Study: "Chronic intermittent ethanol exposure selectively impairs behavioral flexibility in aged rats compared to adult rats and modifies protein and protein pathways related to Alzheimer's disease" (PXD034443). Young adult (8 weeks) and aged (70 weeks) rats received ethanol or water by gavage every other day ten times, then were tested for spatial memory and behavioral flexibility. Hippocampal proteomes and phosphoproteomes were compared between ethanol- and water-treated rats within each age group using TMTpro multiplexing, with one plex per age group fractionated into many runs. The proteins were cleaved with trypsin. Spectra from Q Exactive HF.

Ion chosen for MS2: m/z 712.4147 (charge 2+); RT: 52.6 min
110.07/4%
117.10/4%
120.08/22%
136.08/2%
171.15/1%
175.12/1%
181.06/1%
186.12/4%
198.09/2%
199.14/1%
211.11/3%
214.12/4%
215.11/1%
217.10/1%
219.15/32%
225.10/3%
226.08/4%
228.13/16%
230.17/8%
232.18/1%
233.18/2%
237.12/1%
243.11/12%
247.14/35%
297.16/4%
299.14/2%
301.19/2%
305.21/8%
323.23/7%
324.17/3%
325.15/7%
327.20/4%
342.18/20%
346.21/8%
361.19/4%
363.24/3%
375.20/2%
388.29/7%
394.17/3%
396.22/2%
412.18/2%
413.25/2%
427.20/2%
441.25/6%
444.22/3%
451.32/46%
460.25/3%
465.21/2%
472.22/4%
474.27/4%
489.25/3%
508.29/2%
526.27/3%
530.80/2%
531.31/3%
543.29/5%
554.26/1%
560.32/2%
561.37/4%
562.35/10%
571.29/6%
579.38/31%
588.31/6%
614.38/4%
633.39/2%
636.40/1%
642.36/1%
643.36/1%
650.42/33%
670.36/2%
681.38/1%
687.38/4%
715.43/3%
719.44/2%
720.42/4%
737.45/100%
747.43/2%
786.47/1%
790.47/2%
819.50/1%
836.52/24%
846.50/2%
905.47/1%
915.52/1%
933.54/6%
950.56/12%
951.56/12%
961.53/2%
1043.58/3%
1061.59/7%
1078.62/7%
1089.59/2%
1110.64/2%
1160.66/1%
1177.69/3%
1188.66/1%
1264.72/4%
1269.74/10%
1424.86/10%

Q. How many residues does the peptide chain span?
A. 10 residues in total.

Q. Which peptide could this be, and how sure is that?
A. {"FVVQNVSAQK(tmtpro)": "99%"}

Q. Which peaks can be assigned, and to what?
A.
737.45	y4
451.32	y1
247.14	b2
650.42	y3
219.15	a2
579.38	y2
836.52	y5
120.08	imm(F)
342.18	int. VQN
228.13	int. VQ
951.56	y6 iso1
243.11	int. QN
950.56	y6
562.35	y2-NH3
305.21	cleaved tag
346.21	b3
1078.62	y7
1061.59	y7-NH3
571.29	b5-NH3
933.54	y6-NH3
588.31	b5
441.25	int. VVQN
720.42	y4-NH3
186.12	int. NV-CO
214.12	int. NV
687.38	b6
561.37	y2-H2O
327.20	int. VVQ
474.27	b4
1177.69	y8
719.44	y4-H2O
530.80	y7-H2O(2+)
670.36	b6-NH3
633.39	y3-NH3
560.32	a5
171.15	int. VV-CO
199.14	int. VV
215.11	int. QN-CO
1160.66	y8-NH3

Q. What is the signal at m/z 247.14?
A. The ion b2 accounts for m/z 247.14: the first 2 residues (FV), charge 1+.

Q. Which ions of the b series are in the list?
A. b2, b3, b4, b5 and b6.

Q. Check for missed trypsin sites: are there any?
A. None were missed.

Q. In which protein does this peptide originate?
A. Heat shock protein 105 kDa (Hsph1, Q66HA8), residues 462 to 471.